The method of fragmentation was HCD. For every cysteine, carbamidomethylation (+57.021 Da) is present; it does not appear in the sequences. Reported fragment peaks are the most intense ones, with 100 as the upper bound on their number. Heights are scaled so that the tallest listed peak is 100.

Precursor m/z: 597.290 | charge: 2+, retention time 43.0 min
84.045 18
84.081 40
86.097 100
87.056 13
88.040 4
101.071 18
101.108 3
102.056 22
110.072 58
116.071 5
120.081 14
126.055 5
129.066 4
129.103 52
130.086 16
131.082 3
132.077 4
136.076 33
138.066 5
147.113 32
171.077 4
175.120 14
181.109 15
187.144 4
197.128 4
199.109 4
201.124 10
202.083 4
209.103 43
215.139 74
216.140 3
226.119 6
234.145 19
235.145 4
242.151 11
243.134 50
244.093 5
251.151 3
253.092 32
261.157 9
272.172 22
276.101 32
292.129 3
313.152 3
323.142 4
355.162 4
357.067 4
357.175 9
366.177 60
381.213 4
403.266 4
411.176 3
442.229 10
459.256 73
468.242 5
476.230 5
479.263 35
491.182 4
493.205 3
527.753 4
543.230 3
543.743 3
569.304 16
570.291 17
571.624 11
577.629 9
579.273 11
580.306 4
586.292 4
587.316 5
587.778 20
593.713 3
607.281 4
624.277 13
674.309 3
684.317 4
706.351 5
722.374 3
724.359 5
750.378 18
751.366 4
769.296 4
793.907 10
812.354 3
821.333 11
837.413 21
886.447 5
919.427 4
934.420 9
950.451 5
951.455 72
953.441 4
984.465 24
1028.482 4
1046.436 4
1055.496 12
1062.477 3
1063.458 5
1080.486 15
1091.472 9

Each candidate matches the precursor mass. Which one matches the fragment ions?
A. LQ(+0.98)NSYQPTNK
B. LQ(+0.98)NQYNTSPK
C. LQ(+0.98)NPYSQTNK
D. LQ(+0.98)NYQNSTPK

Answer: A, LQ(+0.98)NSYQPTNK. Series b and y, matched ions: 11 for A, 7 for B, 8 for C and 7 for D.

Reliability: probable, 90%
Explained peaks:
84.045  imm. Q-NH3
84.081  imm. K-NH3
86.097  imm. L/I
87.056  imm. N
101.071  imm. Q
101.108  imm. K
129.103  y1-H2O
130.086  y1-NH3
136.076  imm. Y
147.113  y1
199.109  int PT
202.083  int NS
215.139  a2
226.119  int QP
243.134  b2
244.093  int Q(+0.98)N
261.157  y2
292.129  int YQ
313.152  int PTN
357.175  b3
442.229  y4-NH3
459.256  y4
476.230  y8 2+
493.205  int NSYQ
569.304  y5-H2O
570.291  y5-NH3
587.316  y5
750.378  y6
837.413  y7
934.420  y8-NH3
951.455  y8
1062.477  y9-H2O
1080.486  y9